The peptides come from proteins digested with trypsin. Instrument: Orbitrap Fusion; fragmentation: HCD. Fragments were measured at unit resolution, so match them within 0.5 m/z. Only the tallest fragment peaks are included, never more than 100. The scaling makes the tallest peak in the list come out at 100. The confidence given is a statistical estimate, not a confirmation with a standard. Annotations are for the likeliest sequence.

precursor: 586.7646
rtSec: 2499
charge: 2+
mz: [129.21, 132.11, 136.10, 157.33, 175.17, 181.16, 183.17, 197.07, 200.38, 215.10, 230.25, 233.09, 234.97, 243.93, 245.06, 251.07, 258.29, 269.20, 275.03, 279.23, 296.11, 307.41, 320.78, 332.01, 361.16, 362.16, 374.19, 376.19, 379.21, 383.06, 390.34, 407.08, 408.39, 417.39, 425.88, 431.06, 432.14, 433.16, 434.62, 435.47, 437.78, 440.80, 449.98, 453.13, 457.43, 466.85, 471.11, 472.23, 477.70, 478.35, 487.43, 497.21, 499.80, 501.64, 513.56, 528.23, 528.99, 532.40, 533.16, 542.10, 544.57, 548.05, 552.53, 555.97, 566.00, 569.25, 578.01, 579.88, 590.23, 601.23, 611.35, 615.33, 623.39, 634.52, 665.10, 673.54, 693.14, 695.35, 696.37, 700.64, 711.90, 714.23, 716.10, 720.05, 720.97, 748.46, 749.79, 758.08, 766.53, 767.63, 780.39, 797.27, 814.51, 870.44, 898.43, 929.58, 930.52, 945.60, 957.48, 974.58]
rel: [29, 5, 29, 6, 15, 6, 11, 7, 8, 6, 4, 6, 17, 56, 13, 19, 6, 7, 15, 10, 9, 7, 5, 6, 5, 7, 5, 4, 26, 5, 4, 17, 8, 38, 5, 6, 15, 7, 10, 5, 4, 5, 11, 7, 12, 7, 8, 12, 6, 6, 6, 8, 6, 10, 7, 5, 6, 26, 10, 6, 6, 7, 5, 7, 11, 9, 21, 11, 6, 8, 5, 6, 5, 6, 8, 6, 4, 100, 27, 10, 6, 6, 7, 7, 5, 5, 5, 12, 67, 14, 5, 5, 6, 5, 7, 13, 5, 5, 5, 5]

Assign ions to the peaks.
b2 = 129.21; Imm-Y = 136.10; y1 = 175.17; a4 = 379.21; y3 = 417.39; b5 = 478.35; y4 = 532.40; p-H2O^2 = 578.01; b6-H2O = 623.39; y5 = 695.35; y5+i = 696.37; y6-H2O = 748.46; y6 = 766.53; y6+i = 767.63; y7 = 929.58; y7+i = 930.52

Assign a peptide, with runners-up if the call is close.
  AGDYAYDLER 99%